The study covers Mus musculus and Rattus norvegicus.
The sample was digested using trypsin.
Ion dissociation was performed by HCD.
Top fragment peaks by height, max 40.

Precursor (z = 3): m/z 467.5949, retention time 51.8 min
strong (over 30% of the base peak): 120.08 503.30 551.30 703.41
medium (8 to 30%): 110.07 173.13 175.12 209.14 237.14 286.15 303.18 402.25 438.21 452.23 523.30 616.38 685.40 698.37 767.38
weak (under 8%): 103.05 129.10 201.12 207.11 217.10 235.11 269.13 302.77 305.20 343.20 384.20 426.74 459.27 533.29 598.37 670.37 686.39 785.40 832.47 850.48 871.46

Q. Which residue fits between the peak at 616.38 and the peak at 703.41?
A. Gap of 87.03 observed, consistent with residue mass 87.03 for serine (S).

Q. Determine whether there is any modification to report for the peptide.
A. No, nothing to report.

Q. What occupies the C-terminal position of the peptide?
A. The residue is arginine (R).

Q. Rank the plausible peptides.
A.
1. HVSGGLFSLTVQR 0.99

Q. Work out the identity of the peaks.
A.
| m/z | ion |
|---|---|
| 175.12 | y1+ +R |
| 303.18 | y2+ +Q |
| 402.25 | y3+ +V |
| 503.30 | y4+ +T |
| 616.38 | y5+ +L |
| 703.41 | y6+ +S |
| 850.48 | y7+ +F |
| 237.14 | b2+ +HV |
| 438.21 | b5+ +SGG |
| 551.30 | b6+ +L |
| 698.37 | b7+ +F |
| 785.40 | b8+ +S |
| 286.15 | y2-NH3+ |
| 598.37 | y5-H2O+ |
| 685.40 | y6-H2O+ |
| 686.39 | y6-NH3+ |
| 343.20 | y6-H2O++ |
| 832.47 | y7-H2O+ |
| 533.29 | b6-H2O+ |
| 767.38 | b8-H2O+ |
| 384.20 | b8-H2O++ |
| 209.14 | a2+ |
| 523.30 | a6+ |
| 670.37 | a7+ |
| 173.13 | int(SL-CO) |
| 201.12 | int(SL) |
| 207.11 | int(FS-CO) |
| 217.10 | int(FS-H2O) |
| 235.11 | int(FS) |
| 110.07 | imm H |
| 120.08 | imm F |

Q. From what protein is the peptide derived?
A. Immunoglobulin superfamily member 3 (Igsf3, Q6ZQA6, Mus musculus), residues 759 to 771; the same sequence is also encoded elsewhere (other genes: 1).